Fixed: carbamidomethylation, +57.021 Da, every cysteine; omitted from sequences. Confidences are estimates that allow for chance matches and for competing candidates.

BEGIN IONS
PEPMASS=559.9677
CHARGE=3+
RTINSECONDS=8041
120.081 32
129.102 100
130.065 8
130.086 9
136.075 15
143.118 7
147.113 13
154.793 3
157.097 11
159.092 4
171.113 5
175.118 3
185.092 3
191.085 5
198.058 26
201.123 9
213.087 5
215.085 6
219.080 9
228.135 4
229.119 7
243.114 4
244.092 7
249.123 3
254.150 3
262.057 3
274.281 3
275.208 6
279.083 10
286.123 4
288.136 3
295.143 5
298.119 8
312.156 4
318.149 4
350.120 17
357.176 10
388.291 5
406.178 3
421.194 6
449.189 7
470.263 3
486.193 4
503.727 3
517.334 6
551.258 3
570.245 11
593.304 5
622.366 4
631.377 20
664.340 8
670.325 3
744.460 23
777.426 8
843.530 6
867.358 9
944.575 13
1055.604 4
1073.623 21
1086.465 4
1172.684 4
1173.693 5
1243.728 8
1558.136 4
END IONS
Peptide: GVMM[+15.9949]AVETVINELKK, probability 70%; GVM[+15.9949]MAVETVINELKK, probability 30%
Source protein: 60 kDa heat shock protein, mitochondrial (hspd1, A0A8P4KN40) | Position in protein: 143-157 | Organism: Dicentrarchus labrax | Precursor neutral mass: 1676.881 Da
Matched peaks for the leading candidate:
147.113 → y(1)
275.208 → y(2)
388.291 → y(3)
517.334 → y(4)
631.377 → y(5)
744.460 → y(6)
843.530 → y(7)
944.575 → y(8)
1073.623 → y(9)
1172.684 → y(10)
1243.728 → y(11)
622.366 → y(11)++
157.097 → b(2)
288.136 → b(3)
130.086 → y(1)-NH3
1055.604 → y(9)-H2O
670.325 → b(7)-CH4SO
129.102 → a(2)
143.118 → int. AV-CO
171.113 → int. AV
191.085 → int. M[+15.9949]A-CO
201.123 → int. TV
219.080 → int. M[+15.9949]A
228.135 → int. IN
229.119 → int. VE
244.092 → int. NE
279.083 → int. MM[+15.9949]
318.149 → int. M[+15.9949]AV
350.120 → int. MM[+15.9949]A
357.176 → int. INE
449.189 → int. VMM[+15.9949]A
470.263 → int. INEL
1173.693 → y(10) 13C

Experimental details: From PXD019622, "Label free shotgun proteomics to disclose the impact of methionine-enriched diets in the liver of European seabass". Species sampled: Dicentrarchus labrax. Sample conditions: material: liver; time: 85 days of feeding. enzyme=trypsin. Note that the instrument was Q Exactive.